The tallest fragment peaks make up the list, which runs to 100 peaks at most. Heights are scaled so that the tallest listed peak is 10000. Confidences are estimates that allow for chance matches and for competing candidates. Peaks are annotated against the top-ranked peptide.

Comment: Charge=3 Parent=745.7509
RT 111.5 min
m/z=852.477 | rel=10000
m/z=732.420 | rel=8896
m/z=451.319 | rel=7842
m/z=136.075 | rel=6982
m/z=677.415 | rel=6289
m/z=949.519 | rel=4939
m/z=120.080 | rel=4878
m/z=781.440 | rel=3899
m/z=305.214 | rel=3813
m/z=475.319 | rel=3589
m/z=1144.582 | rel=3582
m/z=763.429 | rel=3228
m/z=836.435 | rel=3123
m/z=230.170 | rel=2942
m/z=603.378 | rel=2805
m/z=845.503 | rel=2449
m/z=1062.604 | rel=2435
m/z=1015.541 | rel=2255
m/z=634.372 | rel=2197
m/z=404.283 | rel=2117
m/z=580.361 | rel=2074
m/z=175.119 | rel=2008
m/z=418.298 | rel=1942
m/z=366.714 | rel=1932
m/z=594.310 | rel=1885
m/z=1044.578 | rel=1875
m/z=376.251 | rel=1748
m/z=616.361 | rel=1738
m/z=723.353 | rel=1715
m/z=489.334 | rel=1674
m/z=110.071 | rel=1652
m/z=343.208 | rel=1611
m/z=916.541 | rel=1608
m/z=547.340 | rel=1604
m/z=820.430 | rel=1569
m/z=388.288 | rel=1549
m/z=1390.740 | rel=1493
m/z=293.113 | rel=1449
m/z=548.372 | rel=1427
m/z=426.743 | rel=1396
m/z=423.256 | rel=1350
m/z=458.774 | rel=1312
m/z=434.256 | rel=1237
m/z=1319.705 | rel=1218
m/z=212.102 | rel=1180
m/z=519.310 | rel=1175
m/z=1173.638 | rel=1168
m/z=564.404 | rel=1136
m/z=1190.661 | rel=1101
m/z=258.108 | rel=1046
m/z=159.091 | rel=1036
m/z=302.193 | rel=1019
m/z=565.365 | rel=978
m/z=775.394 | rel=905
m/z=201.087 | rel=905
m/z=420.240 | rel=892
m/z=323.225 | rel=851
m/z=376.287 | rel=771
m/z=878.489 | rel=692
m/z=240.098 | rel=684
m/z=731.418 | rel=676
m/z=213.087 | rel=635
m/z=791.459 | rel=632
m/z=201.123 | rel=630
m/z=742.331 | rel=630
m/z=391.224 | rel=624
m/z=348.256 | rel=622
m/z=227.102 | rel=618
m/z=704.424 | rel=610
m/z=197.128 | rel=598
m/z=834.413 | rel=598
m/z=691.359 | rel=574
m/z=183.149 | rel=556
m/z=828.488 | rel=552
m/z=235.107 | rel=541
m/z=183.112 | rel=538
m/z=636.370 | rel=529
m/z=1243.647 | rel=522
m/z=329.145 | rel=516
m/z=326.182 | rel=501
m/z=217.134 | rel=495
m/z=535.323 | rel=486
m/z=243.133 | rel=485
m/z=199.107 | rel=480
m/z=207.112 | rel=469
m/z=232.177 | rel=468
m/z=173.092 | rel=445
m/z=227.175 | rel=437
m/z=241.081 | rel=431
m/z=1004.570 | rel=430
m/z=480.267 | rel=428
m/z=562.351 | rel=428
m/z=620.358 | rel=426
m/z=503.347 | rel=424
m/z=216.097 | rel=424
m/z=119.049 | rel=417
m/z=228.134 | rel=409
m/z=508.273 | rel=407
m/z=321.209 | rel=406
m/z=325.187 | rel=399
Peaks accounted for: y1+ at 175.119, y3+ at 343.208, y4+ at 480.267, y5+ at 594.310, y6+ at 723.353, y7+ at 836.435, y8+ at 949.519, y9+ at 1062.604, y10+ at 1190.661, y11+ at 1319.705, y12+ at 1390.740, b1+ at 376.251, b2+ at 475.319, b3+ at 603.378, b4+ at 732.420, b5+ at 845.503, b6+ at 916.541, b8+ at 1173.638, y3-NH3+ at 326.182, a1+ at 348.256, a4+ at 704.424, int(AEQ) at 329.145, immonium H at 110.071, cleaved tag at 305.214
Possible identities:
* [TMTpro]-AVQEIAEQLLLENHPAR	confident, 99%
Modifications: a TMTpro tag on the N-terminus; Monoisotopic mass: 2234.2344 Da; Error: -1.6 ppm; Bond coverage: 15 of 16; Measured neutral mass: 2234.231 Da; Order not fixed by the main ion series: P15-A16

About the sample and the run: Taxonomy: Mus musculus. Sample conditions: material: chondrocytes; extract: total protein (unenriched); fraction: 05. Peptides were generated by digestion with trypsin. The peptides were measured on Orbitrap Fusion Lumos.